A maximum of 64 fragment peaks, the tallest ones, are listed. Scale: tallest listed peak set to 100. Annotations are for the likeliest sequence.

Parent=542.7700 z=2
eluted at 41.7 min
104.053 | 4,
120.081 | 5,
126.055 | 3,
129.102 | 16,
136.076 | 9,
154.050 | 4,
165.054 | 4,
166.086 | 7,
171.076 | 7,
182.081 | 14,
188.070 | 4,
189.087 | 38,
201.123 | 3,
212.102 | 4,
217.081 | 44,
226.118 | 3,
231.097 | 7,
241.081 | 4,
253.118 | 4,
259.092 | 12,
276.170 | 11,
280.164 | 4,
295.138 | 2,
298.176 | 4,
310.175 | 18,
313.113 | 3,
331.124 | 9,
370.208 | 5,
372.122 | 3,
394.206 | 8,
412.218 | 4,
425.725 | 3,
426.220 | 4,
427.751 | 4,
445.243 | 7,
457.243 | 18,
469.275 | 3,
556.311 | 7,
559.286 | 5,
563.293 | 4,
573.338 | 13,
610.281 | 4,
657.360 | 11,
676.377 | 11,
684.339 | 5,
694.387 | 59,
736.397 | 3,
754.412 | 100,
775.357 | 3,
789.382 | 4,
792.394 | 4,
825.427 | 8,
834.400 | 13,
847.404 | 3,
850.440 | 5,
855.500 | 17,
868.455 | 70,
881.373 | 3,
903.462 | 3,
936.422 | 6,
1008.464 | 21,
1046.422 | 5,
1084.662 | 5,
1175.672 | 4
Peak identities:
| m/z | ion |
|---|---|
| 182.081 | y1+ |
| 310.175 | y2+ |
| 457.243 | y3+ |
| 556.311 | y4+ |
| 657.360 | y5+ |
| 754.412 | y6+ |
| 868.455 | y7+ |
| 217.081 | b2+ |
| 331.124 | b3+ |
| 775.357 | b7+ |
| 903.462 | b8+ |
| 736.397 | y6-H2O+ |
| 850.440 | y7-H2O+ |
| 425.725 | y7-H2O++ |
| 426.220 | y7-NH3++ |
| 313.113 | b3-H2O+ |
| 610.281 | b6-H2O+ |
| 189.087 | a2+ |
| 201.123 | TV internal |
| 212.102 | NP internal |
| 276.170 | FK internal |
| 280.164 | PTV-H2O internal |
| 298.176 | PTV internal |
| 412.218 | NPTV internal |
| 445.243 | PTVF internal |
| 573.338 | PTVFK internal |
| 120.081 | immonium F |
| 136.076 | immonium Y |
Peptide candidates:
1. SENPTVFKY, 0.99
Formula: C50H73N11O16; Intensity explained: 60%; Cleavages seen: 7 of 8; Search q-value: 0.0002; Observed mass: 1083.525 Da; Residues the ladder does not order: S1-E2

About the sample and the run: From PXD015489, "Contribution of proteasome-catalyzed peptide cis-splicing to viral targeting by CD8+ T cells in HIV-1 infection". Sample source (organism): Homo sapiens. Sample details: strain: C8166; material: T cell line cells; treatment: HIV-1 IIIB infection; extract: HLA class I-bound peptides (W6/32 immunoprecipitation). The analysis was done without digesting the sample with a protease. What were the spectra measured on? Orbitrap Fusion Lumos.